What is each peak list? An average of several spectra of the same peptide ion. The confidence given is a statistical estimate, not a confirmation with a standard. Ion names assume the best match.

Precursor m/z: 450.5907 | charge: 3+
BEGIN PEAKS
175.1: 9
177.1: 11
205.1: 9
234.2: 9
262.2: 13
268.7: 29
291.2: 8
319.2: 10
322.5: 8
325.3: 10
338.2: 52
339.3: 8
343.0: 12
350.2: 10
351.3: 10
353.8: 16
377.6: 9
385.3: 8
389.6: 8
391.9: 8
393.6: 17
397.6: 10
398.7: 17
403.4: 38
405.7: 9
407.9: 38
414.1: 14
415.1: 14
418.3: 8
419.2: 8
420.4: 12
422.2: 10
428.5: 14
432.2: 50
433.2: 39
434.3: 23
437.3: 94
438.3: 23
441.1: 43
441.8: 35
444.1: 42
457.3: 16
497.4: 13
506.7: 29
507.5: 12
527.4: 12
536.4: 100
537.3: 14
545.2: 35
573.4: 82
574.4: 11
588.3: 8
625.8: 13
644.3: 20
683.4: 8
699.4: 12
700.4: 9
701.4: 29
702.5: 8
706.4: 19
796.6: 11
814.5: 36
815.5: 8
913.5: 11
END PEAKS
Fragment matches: 175.1 y1 | 177.1 a2 | 205.1 b2 | 234.2 a3 | 262.2 b3 | 268.7 y4++ | 322.5 b7++ | 325.3 y5++ | 338.2 y2 | 353.8 y6++ | 398.7 b9-H2O++ | 403.4 y7++ | 407.9 b9++ | 437.3 y3 | 438.3 y3 13C | 457.3 b10++ | 536.4 y4 | 537.3 y4 13C | 545.2 b6 or y10++ | 573.4 y11++ | 588.3 b12++ | 644.3 b7 | 683.4 b8-H2O | 701.4 b8 | 702.5 b8 13C | 706.4 y6 | 814.5 b9 | 815.5 b9 13C | 913.5 b10
First choice: GFGPSVVGIVVYR (99%)
Elemental formula: C64H100N16O16
Calculated mass: 1348.7503 Da
Cleavages seen: 9 of 12
Order not shown by the fragments: G1-F2, P4-V6

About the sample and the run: Taxon: Schizosaccharomyces pombe. The method of fragmentation was CID. Expect fragment mass errors of up to 0.5 m/z.